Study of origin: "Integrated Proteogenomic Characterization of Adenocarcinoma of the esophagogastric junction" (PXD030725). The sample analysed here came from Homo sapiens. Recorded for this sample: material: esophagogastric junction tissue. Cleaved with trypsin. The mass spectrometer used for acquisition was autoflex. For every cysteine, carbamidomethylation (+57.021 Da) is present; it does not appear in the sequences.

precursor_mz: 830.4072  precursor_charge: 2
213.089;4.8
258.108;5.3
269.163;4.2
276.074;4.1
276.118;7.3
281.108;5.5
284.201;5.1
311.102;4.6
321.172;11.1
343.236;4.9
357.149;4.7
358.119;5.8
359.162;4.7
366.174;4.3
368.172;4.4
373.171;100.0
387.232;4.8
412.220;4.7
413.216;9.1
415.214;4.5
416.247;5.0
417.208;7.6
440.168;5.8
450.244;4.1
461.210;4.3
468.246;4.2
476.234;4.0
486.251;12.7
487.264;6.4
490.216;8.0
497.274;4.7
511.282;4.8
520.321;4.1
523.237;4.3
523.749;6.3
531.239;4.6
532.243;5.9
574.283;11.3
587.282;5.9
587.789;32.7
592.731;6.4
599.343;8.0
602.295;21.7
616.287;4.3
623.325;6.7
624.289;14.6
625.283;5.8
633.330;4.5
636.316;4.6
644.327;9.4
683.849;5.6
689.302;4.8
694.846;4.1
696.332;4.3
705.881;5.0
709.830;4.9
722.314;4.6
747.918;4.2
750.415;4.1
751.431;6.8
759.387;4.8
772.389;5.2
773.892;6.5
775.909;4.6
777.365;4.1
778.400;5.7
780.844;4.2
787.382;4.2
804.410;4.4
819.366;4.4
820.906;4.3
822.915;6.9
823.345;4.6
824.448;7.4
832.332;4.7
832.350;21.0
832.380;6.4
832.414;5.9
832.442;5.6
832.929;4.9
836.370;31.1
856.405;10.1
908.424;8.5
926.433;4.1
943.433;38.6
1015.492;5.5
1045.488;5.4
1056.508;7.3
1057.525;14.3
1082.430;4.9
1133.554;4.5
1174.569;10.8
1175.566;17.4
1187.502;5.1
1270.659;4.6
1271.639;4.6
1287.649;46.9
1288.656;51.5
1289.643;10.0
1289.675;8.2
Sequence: MQHLNPDPQLIPEQ, moderate, 80%
Peaks accounted for: 276.118 is y2, 373.171 is y3, 486.251 is y4, 599.343 is y5, 824.448 is y7, 624.289 is b5, 836.370 is b7, 531.239 is b9 2+, 1174.569 is b10, 587.789 is b10 2+, 1287.649 is b11, 644.327 is b11 2+, 258.108 is y2-H2O, 468.246 is y4-H2O, 1133.554 is y10-NH3, 683.849 is b12-H2O 2+, 1288.656 is b11 iso1